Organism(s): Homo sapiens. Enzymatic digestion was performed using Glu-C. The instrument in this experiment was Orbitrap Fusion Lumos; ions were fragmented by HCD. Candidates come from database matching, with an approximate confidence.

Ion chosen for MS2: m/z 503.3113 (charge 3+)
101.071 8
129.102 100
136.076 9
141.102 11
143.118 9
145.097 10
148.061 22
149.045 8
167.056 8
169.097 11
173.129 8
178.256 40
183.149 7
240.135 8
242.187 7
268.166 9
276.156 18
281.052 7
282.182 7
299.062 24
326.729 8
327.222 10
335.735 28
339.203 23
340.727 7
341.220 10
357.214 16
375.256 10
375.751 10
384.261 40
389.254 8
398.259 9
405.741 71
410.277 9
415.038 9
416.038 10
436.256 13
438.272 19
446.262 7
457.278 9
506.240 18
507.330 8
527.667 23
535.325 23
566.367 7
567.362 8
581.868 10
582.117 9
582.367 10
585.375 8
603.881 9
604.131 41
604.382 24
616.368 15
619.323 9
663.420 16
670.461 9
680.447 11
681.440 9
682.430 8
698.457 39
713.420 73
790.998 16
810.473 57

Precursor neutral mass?
Mass (neutral) 1506.912 Da, computed as (m/z − 1.00728) × 3.

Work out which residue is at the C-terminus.
E, glutamate.

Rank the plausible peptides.
KLKQSLPPGLAVKE (0.99)

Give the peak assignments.
101.07 (imm(Q)), 148.06 (y1), 242.19 (b2), 268.17 (internal-PGL), 276.16 (y2), 339.20 (internal-PGLA), 340.73 (b6-18^2+), 341.22 (b6-17^2+), 357.21 (y7^2+), 389.25 (b7-18^2+), 398.26 (b7^2+), 405.74 (y8^2+), 436.26 (internal-PPGLA), 438.27 (b8-17^2+), 446.26 (y4), 457.28 (internal-LKQS), 535.33 (internal-PPGLAV), 566.37 (internal-PGLAVK), 567.36 (b11^2+), 585.38 (b5), 616.37 (y6), 670.46 (a6), 680.45 (b6-18), 698.46 (b6), 713.42 (y7), 810.47 (y8)

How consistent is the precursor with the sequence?
From the calculated m/z, 503.3117, an error of -0.9 ppm follows.

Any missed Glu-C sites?
No site was missed.